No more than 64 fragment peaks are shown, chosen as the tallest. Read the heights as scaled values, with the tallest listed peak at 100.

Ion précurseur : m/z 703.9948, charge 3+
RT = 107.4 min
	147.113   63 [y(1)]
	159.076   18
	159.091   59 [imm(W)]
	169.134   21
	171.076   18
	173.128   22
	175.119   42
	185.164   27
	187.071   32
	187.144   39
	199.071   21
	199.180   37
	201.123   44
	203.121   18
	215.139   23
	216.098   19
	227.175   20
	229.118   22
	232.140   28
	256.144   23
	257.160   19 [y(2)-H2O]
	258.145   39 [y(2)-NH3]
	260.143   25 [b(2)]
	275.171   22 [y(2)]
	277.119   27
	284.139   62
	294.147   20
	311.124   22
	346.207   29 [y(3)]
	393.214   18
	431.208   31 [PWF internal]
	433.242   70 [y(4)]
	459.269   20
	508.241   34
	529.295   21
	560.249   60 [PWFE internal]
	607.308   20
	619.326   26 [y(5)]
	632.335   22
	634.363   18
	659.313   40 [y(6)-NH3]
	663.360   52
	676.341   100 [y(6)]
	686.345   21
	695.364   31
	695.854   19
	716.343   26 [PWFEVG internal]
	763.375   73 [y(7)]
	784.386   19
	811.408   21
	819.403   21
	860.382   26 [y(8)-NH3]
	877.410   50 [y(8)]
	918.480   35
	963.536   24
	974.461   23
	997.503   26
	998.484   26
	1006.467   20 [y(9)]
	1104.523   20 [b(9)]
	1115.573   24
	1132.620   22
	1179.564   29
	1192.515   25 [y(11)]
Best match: MKPWFEVGEENSGWSAQK (almost certain)
Calculated monoisotopic mass: 2108.9626 Da
Intensity explained: 42%
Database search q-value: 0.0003
From protein: General vesicular transport factor p115 (Uso1, Q9Z1Z0)
Location: 259-276
Organism: Mus musculus
Observed mass: 2108.963 Da

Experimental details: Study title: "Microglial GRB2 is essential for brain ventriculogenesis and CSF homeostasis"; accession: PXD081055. Species of origin: Mus musculus. Experimental condition: material: whole brain; genotype: microglia-specific Grb2 knockout (Cx3cr1-Cre Grb2 fl/fl); health: hydrocephalus. Digestion protease: trypsin. Data were collected with HCD fragmentation on Q Exactive Plus.